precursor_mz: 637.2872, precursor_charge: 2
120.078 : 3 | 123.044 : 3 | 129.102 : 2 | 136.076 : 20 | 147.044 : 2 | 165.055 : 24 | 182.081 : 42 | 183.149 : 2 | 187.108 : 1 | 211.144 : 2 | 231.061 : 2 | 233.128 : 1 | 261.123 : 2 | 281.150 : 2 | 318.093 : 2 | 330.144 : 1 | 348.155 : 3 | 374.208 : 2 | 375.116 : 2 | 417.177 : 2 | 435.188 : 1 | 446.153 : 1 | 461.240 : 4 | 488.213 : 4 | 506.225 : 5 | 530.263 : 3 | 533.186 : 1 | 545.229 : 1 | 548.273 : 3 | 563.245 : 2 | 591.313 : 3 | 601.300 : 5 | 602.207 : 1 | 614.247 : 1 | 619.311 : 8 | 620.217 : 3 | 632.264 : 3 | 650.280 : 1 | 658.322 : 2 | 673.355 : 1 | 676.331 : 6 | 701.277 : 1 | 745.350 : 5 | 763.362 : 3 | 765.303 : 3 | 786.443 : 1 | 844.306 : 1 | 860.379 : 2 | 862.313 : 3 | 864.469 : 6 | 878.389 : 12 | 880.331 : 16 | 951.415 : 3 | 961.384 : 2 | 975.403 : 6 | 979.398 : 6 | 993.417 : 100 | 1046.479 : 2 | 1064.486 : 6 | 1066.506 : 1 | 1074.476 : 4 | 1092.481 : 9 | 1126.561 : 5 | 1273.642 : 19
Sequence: IPYSSAGSDDVY
Posterior probability: 0.95
Other contenders: PIYSSAGSDDVY 0.05
These differ by one swap of neighbours.
Chemical formula: C56H80N12O22
Theoretical neutral mass: 1272.5510 Da
Intensity explained: 69%
Bond coverage: 10 of 11
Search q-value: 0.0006
Residues whose order the peaks leave open: I1-P2
Fragment matches (top candidate):
  136.076 Imm-Y
  182.081 y1
  183.149 a2
  211.144 b2
  231.061 internal DD
  233.128 internal PY-CO
  261.123 internal PY
  281.150 y2
  318.093 internal SDD
  330.144 internal PYS-H2O
  348.155 internal PYS
  374.208 b3
  375.116 internal GSDD
  435.188 internal PYSS
  461.240 b4
  506.225 internal PYSSA
  530.263 b5-H2O
  548.273 b5
  563.245 internal PYSSAG
  591.313 a6
  601.300 b6-H2O
  619.311 b6
  658.322 b7-H2O
  676.331 b7
  745.350 b8-H2O
  763.362 b8
  860.379 b9-H2O
  878.389 b9
  975.403 b10-H2O
  993.417 b10
  1064.486 a11
  1074.476 b11-H2O
  1092.481 b11

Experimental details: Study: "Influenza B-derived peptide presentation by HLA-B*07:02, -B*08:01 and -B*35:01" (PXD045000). The sample material stems from Homo sapiens. Cryomilled cell lysis, HLA-I immunoaffinity purification with W6/32, acid elution, RP-HPLC fractionation pooled into 9 pools, iRT peptides spiked; DDA LC-MS/MS on Q Exactive Plus. Sample conditions: strain: C1R.B*35:01; material: B-lymphoblastoid cells; genotype: transfected with HLA-B*35:01; treatment: uninfected; extract: HLA class I peptides immunopurified with W6/32 antibody; fraction: pool 3. The samples were not digested with a protease.